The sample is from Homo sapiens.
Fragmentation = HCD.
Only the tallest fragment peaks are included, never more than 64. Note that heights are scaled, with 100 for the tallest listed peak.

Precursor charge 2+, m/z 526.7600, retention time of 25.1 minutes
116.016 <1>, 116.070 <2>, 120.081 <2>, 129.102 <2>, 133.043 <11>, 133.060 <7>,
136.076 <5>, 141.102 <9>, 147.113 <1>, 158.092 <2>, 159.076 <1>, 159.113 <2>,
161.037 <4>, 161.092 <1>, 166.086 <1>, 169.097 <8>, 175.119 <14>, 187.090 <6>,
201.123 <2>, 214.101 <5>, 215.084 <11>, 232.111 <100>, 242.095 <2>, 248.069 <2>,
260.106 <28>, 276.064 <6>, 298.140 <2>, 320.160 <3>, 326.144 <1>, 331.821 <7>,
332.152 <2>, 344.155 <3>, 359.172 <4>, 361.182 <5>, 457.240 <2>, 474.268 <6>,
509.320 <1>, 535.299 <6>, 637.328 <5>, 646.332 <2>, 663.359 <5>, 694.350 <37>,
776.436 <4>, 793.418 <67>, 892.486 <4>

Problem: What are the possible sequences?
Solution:
- C[+57.0215]VVGYIGER - 0.90

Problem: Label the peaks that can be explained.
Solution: 133.043 = a1; 136.076 = Y immonium; 158.092 = y1-NH3; 175.119 = y1; 232.111 = a2; 242.095 = b2-H2O; 260.106 = b2; 320.160 = internal-VGY; 344.155 = y3-NH3; 359.172 = b3; 361.182 = y3; 457.240 = y4-NH3; 474.268 = y4; 637.328 = y5; 694.350 = y6; 793.418 = y7; 892.486 = y8

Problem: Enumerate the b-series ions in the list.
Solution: b2 and b3.